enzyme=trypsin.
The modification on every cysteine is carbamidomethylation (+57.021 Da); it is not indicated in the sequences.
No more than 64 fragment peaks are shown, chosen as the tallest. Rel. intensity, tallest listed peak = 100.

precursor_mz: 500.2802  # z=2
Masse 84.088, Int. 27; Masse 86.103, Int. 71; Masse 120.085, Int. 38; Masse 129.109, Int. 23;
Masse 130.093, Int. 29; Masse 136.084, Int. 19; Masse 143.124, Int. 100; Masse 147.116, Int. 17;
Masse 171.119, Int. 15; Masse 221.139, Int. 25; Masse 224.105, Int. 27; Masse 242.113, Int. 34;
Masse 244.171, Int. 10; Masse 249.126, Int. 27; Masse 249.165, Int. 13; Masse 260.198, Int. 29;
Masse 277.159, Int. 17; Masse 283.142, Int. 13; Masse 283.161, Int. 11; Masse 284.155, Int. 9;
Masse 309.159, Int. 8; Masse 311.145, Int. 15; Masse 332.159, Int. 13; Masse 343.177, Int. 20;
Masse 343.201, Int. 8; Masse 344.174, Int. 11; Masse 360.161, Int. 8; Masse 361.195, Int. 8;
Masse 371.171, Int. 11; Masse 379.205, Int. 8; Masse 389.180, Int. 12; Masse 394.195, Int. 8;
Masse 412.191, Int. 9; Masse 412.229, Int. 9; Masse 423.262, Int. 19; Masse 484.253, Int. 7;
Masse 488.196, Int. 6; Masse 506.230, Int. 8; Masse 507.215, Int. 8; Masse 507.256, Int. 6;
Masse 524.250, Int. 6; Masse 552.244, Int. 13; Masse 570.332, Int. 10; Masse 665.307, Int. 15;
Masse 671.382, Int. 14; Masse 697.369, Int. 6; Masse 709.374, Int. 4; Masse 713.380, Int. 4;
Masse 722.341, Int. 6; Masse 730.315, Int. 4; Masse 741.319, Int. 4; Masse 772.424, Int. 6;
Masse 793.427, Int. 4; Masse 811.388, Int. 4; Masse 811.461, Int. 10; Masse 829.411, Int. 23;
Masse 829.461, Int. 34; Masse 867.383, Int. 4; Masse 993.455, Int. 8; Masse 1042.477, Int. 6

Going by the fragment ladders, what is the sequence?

In neutral form, the 2+ precursor at m/z 500.2802 has a mass of 998.546 Da.

y ions in order from the C-terminus, measured from water plus a proton (19.018):
y1 147.116: +128.098 = K
y2 260.198: +113.082 = L/I
y3 423.262: +163.064 = Y
y4 570.332: +147.070 = F
y5 671.382: +101.050 = T
y6 772.424: +101.042 = T
y7 829.461: +57.037 = G
Subtracting the last y ion from MH+: 170.09 = a gap that fits A + V, or G + L/I (order open)

From these steps alone: <170.09>GTTFYLK. I and L are not distinguished.

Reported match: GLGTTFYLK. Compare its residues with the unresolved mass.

GL weighs 170.106, for the gap of 170.09.
Calculated mass 998.544 Da; observed 998.546 Da.

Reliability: almost certain, 99%
Labelled peaks: a2 = 143.124, y7 = 829.461, y2 = 260.198, y3 = 423.262, y4-NH3^2 = 277.159, y1 = 147.116, b2 = 171.119, y5 = 671.382, y4 = 570.332, y7-H2O = 811.461, internal TFY = 412.191, b5-H2O = 412.229, y6 = 772.424, b7-H2O = 722.341